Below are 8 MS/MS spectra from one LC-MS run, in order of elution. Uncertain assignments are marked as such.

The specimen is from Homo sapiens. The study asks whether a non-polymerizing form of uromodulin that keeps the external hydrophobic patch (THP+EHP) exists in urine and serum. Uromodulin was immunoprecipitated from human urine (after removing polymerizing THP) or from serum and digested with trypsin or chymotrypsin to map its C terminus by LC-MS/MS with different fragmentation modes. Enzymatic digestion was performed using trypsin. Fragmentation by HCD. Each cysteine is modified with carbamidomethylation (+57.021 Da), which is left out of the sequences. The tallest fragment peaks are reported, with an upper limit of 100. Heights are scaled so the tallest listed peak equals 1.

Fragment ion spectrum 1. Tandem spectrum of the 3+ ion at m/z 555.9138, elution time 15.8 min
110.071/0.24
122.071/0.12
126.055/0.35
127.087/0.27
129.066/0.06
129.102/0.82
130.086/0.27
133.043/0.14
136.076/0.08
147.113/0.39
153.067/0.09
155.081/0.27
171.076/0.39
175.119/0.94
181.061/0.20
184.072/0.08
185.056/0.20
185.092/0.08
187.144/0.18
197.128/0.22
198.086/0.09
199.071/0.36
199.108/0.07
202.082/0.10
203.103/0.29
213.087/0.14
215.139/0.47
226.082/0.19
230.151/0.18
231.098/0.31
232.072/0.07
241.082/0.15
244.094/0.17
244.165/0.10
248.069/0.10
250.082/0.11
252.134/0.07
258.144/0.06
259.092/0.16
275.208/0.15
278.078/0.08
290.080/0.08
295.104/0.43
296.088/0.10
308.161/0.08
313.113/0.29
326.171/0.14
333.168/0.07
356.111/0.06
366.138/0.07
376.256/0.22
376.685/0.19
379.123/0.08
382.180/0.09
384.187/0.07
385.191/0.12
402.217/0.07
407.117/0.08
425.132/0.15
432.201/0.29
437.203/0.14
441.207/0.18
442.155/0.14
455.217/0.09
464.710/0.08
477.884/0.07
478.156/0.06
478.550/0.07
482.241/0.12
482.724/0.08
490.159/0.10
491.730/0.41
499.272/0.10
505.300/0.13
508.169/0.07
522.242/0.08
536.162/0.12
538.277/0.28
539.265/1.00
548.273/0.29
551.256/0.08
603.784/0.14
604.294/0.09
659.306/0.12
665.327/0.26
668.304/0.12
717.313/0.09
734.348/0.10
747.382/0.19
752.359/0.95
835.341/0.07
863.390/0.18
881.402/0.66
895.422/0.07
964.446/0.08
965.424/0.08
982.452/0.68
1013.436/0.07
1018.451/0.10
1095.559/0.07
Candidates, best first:
#1 ESNEE[Dehydrated]LTESCETKK, 0.35
#2 ES[Dehydrated]NEELTESCETKK, 0.25
#3 E[Dehydrated]SNEELTESCETKK, 0.20
#4 ESNE[Dehydrated]ELTESCETKK, 0.05
Positional isomers that this scan does not fully resolve.
Protein: Kininogen-1 (KNG1, P01042)
Ion assignments (top candidate):
y1-H2O: 129.102
y1-NH3: 130.086
imm(C(cam)): 133.043
y1: 147.113
internal SN-H2O: 184.072
internal LT-CO: 187.144
internal LT-H2O: 197.128
b2-H2O: 199.071
internal SN: 202.082
internal TE-CO: 203.103
internal EE[Dehydrated]-CO: 213.087
internal LT: 215.139
internal NE-H2O: 226.082
internal TK: 230.151
internal TE: 231.098
internal EE[Dehydrated]: 241.082
internal NE: 244.094
internal SC: 248.069
y2: 275.208
internal CE: 290.080
internal E[Dehydrated]LT-H2O: 308.161
b3-H2O: 313.113
internal E[Dehydrated]LT: 326.171
y5^2: 333.168
y3: 376.256
y6^2: 376.685
y7-H2O^2: 432.201
y7^2: 441.207
b4-H2O: 442.155
internal EE[Dehydrated]LT: 455.217
y8-H2O^2: 482.724
y8^2: 491.730
y4: 505.300
y9-H2O^2: 539.265
y9^2: 548.273
y10^2: 603.784
y11-H2O^2: 659.306
y5: 665.327
y11^2: 668.304
y6-H2O: 734.348
y6: 752.359
y7-H2O: 863.390
y7: 881.402
y8-H2O: 964.446
y8-NH3: 965.424
y8: 982.452

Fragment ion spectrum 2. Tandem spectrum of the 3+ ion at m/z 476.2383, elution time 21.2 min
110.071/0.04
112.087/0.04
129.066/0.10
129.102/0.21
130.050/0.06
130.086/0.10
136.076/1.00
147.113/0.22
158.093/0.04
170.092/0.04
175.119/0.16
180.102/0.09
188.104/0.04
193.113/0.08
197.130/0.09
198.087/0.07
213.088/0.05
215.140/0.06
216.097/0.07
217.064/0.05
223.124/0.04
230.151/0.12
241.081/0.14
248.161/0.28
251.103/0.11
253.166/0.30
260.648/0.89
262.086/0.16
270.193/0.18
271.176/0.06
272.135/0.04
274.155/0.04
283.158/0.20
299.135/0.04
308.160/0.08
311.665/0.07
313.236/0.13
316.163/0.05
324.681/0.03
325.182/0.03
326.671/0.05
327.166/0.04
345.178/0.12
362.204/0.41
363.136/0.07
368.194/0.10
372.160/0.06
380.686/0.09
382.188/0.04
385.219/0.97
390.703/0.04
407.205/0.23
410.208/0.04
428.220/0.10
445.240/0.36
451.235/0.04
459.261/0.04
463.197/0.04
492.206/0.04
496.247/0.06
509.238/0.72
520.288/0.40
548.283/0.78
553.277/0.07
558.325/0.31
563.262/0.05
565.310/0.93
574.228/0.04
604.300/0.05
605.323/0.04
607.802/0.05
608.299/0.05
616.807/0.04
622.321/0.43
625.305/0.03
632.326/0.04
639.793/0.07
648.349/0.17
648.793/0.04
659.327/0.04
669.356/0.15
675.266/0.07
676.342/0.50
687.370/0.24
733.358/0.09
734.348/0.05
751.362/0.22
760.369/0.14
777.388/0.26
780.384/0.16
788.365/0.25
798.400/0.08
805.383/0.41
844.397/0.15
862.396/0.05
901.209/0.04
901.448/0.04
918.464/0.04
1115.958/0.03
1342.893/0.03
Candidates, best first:
#1 LRDYQELM[Oxidation]NTK, 0.99
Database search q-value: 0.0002
Protein: Keratin, type II cytoskeletal 1 (KRT1, P04264)
Termini: one end was not made by the enzyme
Order not fixed by the main ion series: L1-R2
Ion assignments:
imm(R-NH3): 112.087
y1-H2O: 129.102
y1-NH3: 130.086
imm(Y): 136.076
y1: 147.113
internal NT-CO: 188.104
b3^2: 193.113
internal NT-H2O: 198.087
internal NT: 216.097
y2-H2O: 230.151
y2: 248.161
b2-NH3: 253.166
internal M[Oxidation]N: 262.086
b2: 270.193
internal RD: 272.135
y5^2: 311.665
y3-NH3: 345.178
y3: 362.204
internal M[Oxidation]NT: 363.136
b3-NH3: 368.194
b3: 385.219
y4-CH4SO: 445.240
y4: 509.238
a4: 520.288
b4: 548.283
y5-CH4SO: 558.325
y5: 622.321
a5: 648.349
y10-NH3^2: 648.793
b5: 676.342
y6-CH4SO: 687.370
y6-H2O: 733.358
y6: 751.362
a6: 777.388
b6-NH3: 788.365
b6: 805.383
y7-NH3: 862.396
b7-NH3: 901.448
b7: 918.464

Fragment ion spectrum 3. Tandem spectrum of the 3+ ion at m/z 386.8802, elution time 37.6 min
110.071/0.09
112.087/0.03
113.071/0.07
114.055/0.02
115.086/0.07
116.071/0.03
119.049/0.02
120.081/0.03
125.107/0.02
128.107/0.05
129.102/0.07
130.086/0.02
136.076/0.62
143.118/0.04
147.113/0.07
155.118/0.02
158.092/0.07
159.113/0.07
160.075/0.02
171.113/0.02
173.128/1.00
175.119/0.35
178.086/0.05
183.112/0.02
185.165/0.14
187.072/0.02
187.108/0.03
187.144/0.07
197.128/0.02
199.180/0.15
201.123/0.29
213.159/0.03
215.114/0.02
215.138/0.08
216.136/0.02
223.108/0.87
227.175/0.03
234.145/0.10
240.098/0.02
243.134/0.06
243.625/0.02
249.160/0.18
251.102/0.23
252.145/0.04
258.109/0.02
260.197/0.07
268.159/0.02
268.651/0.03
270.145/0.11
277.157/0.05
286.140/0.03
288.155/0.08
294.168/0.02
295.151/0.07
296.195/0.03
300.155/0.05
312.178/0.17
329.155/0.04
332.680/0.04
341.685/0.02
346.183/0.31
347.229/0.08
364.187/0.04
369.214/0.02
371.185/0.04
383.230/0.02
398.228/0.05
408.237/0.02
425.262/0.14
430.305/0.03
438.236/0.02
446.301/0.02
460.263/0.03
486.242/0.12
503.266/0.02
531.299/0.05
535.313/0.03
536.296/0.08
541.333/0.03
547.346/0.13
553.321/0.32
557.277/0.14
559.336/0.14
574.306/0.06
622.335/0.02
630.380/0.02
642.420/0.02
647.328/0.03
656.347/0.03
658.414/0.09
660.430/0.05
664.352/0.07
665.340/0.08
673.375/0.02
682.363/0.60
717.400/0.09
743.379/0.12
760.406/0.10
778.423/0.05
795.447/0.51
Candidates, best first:
#1 ISYLEQIHR, 0.99
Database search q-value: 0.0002
Protein: Carboxypeptidase E (CPE, P16870)
Termini: one end was not made by the enzyme
Order not fixed by the main ion series: I1-S2
Ion assignments:
imm(H): 110.071
imm(R-NH3): 112.087
imm(Y): 136.076
y1-NH3: 158.092
a2: 173.128
y1: 175.119
b2-H2O: 183.112
b2: 201.123
internal LE-CO: 215.138
internal SY-CO: 223.108
internal EQ-H2O: 240.098
internal LE: 243.134
internal YL-CO: 249.160
internal SY: 251.102
internal EQ: 258.109
y4-NH3^2: 268.651
internal YL: 277.157
y2-H2O: 294.168
y2-NH3: 295.151
y2: 312.178
y5-H2O^2: 332.680
y5^2: 341.685
b3: 364.187
y6^2: 398.228
y3-NH3: 408.237
y3: 425.262
y4-H2O: 535.313
y4-NH3: 536.296
y4: 553.321
y5-H2O: 664.352
y5-NH3: 665.340
y5: 682.363
y6-NH3: 778.423
y6: 795.447

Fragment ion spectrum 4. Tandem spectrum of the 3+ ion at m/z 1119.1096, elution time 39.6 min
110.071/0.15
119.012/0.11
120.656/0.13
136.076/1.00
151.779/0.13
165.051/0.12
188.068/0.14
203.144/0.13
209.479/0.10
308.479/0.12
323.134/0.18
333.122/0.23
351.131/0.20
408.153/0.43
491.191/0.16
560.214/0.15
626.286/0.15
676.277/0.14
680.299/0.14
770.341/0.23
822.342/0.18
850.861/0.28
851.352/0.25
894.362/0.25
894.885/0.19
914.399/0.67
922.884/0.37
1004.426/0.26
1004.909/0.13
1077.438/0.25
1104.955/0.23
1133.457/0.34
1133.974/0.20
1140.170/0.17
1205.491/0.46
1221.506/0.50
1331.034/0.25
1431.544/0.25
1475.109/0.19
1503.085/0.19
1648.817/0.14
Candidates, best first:
#1 [Carbamyl]-GSYGSGGSSYGSGGGSYGSGGGGGGHGSYGSGSSSGGYR, 0.40
#2 other, 0.60
Ion assignments:
imm(H): 110.071
imm(Y): 136.076
b2: 188.068
a3: 323.134
b3-H2O: 333.122
b3: 351.131
b4: 408.153
y6: 626.286
y8: 770.341
y19^2: 822.342
y20^2: 850.861
y21^2: 894.362
y10: 914.399
y22^2: 922.884
y23^2: 1004.426
y26^2: 1104.955
y27^2: 1133.457
y29^2: 1205.491
y13: 1221.506
y36^2: 1503.085

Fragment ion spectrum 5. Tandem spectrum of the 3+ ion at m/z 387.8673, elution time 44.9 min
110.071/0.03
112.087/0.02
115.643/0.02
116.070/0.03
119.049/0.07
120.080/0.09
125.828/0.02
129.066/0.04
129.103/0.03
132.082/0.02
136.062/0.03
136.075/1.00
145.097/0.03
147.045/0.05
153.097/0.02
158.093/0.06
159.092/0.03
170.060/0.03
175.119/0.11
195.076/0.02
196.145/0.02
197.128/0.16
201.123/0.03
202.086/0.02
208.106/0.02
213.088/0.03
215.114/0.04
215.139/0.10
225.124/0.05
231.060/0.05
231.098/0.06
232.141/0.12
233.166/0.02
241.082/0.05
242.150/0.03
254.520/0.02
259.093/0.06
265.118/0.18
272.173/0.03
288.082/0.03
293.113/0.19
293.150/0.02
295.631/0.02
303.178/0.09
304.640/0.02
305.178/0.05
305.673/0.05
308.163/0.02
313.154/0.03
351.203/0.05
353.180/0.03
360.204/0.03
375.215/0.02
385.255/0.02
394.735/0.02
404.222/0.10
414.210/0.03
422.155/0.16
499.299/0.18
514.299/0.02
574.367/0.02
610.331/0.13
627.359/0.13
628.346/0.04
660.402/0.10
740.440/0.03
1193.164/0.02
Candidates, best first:
#1 YEELQIT[Dehydrated]AGR, 0.55
#2 other, 0.45
Ion assignments:
imm(R-NH3): 112.087
internal AG: 129.066
imm(Y): 136.075
y1-NH3: 158.093
y1: 175.119
internal IT[Dehydrated]: 197.128
y2-NH3: 215.114
internal EE-CO: 231.098
y2: 232.141
internal EE-H2O: 241.082
internal LQ: 242.150
internal EE: 259.093
a2: 265.118
b2: 293.113
y3: 303.178
y6-H2O^2: 305.178
b3: 422.155
y5: 499.299
y6-NH3: 610.331
y6: 627.359
y7: 740.440

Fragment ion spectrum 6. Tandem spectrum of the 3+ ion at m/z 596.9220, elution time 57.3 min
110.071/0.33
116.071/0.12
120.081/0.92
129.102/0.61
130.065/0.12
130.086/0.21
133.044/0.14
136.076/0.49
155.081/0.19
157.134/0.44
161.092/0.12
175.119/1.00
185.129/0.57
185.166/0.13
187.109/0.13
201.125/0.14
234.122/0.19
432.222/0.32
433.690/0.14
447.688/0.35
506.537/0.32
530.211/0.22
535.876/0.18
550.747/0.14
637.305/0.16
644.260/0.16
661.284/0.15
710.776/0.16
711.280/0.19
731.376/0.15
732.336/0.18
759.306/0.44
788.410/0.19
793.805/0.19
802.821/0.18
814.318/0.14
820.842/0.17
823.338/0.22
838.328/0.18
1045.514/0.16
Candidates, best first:
#1 LASPGFPGEYANDQER + a calcium ion in place of two protons (+37.947 Da) (site open), 0.90
Protein: Mannan-binding lectin serine protease 2 (MASP2, O00187)
Ion assignments:
imm(F): 120.081
imm(Y): 136.076
internal PG: 155.081
a2: 157.134
y1: 175.119
b2: 185.129
y3: 432.222
y13^3: 506.537
y4-NH3: 530.211
y5-NH3: 644.260
y5: 661.284
y12^2: 710.776
y12^2 13C: 711.280
y6: 732.336
y13^2: 759.306
y14-H2O^2: 793.805
y14^2: 802.821
y15^2: 838.328

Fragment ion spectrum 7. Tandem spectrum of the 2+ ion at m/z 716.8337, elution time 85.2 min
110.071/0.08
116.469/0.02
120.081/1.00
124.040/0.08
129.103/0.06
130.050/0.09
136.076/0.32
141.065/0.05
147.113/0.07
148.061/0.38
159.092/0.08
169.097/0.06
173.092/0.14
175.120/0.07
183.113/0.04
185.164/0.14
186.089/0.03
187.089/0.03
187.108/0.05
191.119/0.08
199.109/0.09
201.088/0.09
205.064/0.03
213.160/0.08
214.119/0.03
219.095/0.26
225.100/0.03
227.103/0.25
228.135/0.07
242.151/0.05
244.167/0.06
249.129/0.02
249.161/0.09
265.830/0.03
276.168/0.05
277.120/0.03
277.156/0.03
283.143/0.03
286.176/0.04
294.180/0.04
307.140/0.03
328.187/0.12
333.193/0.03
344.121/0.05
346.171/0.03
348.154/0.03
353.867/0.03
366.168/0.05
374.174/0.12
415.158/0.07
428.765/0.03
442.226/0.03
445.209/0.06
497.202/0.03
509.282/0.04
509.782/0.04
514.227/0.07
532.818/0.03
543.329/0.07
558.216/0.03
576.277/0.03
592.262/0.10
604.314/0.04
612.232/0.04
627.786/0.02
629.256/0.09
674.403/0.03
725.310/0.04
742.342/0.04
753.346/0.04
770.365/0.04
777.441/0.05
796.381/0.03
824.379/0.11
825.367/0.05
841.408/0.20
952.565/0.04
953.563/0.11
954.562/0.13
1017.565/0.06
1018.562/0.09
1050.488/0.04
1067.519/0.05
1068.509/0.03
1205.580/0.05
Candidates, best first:
#1 VLDVNDNAPEFAE, 0.99
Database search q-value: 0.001
Protein: Cadherin-6 (CDH6, P55285)
Termini: one end was not made by the enzyme
Order not fixed by the main ion series: V1-L2, V4-N7, P9-E10
Ion assignments:
imm(F): 120.081
y1-H2O: 130.050
y1: 148.061
internal AP: 169.097
a2: 185.164
internal NA: 186.089
internal PE-CO: 199.109
y2-H2O: 201.088
b2: 213.160
internal VN: 214.119
y2: 219.095
internal PE: 227.103
internal EF: 277.120
b3: 328.187
internal NDN: 344.121
y3-H2O: 348.154
y3: 366.168
internal PEF: 374.174
internal NDNA: 415.158
internal APEF: 445.209
y5: 592.262
b7-NH3: 753.346
b7: 770.365
b8-NH3: 824.379
b8: 841.408
b10-NH3: 1050.488
b10: 1067.519

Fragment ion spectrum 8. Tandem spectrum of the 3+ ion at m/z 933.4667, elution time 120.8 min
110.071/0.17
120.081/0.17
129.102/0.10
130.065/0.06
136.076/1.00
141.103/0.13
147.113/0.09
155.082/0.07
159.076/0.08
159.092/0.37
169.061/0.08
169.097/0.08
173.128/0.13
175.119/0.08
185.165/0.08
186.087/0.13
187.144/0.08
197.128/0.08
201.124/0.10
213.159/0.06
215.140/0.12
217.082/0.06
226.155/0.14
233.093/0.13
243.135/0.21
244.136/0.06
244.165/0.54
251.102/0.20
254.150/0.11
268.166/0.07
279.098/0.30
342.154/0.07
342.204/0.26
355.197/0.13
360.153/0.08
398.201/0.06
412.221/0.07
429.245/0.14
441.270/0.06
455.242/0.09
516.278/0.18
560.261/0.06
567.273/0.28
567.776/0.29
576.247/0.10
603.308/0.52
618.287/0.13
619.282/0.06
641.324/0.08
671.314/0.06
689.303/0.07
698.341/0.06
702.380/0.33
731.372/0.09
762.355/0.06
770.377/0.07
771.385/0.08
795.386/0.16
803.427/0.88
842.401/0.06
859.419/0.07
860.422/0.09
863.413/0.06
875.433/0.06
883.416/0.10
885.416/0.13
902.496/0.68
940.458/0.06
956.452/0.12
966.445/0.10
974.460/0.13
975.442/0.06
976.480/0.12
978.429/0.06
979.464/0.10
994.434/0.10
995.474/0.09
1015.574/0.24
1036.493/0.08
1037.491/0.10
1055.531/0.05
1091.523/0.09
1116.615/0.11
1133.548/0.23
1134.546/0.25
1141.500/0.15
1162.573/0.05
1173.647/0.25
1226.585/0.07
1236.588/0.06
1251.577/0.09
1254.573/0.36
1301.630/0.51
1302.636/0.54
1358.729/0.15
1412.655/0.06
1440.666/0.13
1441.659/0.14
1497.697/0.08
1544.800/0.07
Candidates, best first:
#1 GQVQEVGWHDVAGWLGRGGSM[Oxidation]LGTKR as its M+1 isotope, 0.30
#2 GQVQEVGW[Oxidation]HDVAGWLGRGGSMLGTKR as its M+1 isotope, 0.05
#3 other, 0.65
Positional isomers that this scan does not fully resolve.
Ion assignments (top candidate):
imm(H): 110.071
imm(W): 159.092
b2-NH3: 169.061
y1: 175.119
b2: 186.087
b11^2: 618.287
b6: 641.324
b7: 698.341
b16^2: 860.422
b19^2: 995.474
y15-H2O: 1544.800